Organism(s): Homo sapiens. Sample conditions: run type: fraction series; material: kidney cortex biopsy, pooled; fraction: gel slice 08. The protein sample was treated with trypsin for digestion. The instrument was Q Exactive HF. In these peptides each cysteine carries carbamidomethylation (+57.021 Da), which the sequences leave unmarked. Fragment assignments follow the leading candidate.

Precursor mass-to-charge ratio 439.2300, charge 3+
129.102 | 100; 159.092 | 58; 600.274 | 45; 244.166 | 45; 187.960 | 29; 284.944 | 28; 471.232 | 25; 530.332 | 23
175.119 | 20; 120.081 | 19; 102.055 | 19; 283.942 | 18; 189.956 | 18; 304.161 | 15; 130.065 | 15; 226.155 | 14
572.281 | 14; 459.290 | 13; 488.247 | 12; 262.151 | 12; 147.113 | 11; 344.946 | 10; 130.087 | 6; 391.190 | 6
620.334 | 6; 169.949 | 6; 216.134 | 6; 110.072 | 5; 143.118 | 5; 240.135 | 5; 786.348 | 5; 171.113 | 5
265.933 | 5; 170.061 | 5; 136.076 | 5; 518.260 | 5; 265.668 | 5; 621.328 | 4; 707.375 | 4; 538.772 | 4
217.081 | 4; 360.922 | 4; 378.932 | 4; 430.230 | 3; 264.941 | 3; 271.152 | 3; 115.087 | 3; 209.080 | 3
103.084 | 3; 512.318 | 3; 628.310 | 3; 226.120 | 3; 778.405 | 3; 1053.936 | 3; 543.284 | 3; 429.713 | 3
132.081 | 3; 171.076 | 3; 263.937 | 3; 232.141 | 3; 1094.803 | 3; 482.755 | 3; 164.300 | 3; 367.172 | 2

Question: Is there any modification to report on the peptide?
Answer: No, none.

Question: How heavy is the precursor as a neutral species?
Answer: 1314.668 Da; that is (m/z − 1.00728) times 3.

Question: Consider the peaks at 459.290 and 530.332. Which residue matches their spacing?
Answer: The spacing of 71.042 matches alanine (A), whose residue mass is 71.037.

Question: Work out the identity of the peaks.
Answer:
mz,ion
147.113,y1
244.166,y2
459.290,y4
530.332,y5
265.668,y5++
271.152,b2
471.232,b4
600.274,b5
786.348,b6
129.102,y1-H2O
130.087,y1-NH3
226.155,y2-H2O
512.318,y5-H2O
572.281,a5
102.055,Imm-E
159.092,Imm-W

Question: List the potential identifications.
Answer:
1) NRAEEWASKPK	0.99